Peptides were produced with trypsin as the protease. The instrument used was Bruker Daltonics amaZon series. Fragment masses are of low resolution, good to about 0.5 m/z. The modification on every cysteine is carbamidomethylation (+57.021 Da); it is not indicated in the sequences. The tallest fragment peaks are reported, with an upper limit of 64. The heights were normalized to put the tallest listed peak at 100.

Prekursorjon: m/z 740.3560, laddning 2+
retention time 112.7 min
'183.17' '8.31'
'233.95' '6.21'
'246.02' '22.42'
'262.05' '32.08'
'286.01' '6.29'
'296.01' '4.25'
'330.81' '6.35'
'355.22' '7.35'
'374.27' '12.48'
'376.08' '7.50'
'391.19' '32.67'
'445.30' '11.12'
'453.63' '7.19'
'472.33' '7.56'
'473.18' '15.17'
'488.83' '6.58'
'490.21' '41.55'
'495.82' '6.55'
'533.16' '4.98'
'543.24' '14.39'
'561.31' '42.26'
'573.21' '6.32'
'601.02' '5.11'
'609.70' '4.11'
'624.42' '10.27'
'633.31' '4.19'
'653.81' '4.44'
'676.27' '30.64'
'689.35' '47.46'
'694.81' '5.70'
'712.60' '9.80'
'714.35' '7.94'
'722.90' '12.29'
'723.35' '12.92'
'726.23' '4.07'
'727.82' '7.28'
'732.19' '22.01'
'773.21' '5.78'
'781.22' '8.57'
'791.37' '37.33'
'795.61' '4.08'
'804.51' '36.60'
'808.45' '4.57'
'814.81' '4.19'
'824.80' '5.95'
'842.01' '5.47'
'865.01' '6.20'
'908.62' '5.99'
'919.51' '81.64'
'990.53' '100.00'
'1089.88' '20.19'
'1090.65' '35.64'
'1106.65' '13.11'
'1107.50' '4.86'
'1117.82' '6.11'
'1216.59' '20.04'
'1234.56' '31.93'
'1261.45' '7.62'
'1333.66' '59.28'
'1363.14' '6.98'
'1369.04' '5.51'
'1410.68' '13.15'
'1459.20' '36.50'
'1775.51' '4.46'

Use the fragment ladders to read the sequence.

At charge 2+, a precursor m/z of 740.3560 gives a neutral mass of 1478.697 Da.

y ions in order from the C-terminus, measured from water plus a proton (19.018):
y2 246.02: +227.00 = possibly A + R, or K/Q + V, or L/I + N
y3 374.27: +128.25 = K/Q
y4 445.30: +71.03 = A
y6 689.35: +244.05 = possibly D + E, or F + P, or L/I + M, or M(+15.99) + P
y7 804.51: +115.16 = D
y8 919.51: +115.00 = D
y9 990.53: +71.02 = A
MH+ exceeds the last y ion by 489.17, corresponding to unidentified residues

Starting from a proton (1.007), the b series reads from the N-terminus:
b2 262.05: +261.04 = possibly C(+57.02) + T, or F + N, or M(+15.99) + N
b3 391.19: +129.14 = E
b4 490.21: +99.02 = V
b5 561.31: +71.10 = A
b6 676.27: +114.96 = D
b7 791.37: +115.10 = D
b 1106.65: +315.28 = possibly E + W
b 1234.56: +127.91 = K/Q
b 1333.66: +99.10 = V
The last b ion falls 128.03 short of MH+ minus water, which corresponds to K/Q

Together the steps give [261.04]EVADD[244.05]A(K/Q)V(K/Q), with each open stretch written as its mass.

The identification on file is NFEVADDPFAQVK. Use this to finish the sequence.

261.04: NF, 261.111 by calculation
244.05: PF, 244.121 by calculation
Whole peptide: calculated 1478.704 Da, measured 1478.697.

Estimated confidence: 99%
Peak identities: y2 (246.02) | y3 (374.27) | y4 (445.30) | y6 (689.35) | y7 (804.51) | y8 (919.51) | y9 (990.53) | y9²⁺ (495.82) | b2 (262.05) | b3 (391.19) | b4 (490.21) | b5 (561.31) | b6 (676.27) | b7 (791.37) | b10 (1106.65) | b11 (1234.56) | b12 (1333.66) | y11-H2O²⁺ (601.02) | b4-H2O (472.33) | b4-NH3 (473.18) | b5-H2O (543.24) | b7-H2O (773.21) | b11-H2O (1216.59) | a5 (533.16) | precursor-NH3²⁺ (732.19) | b10 13C (1107.50)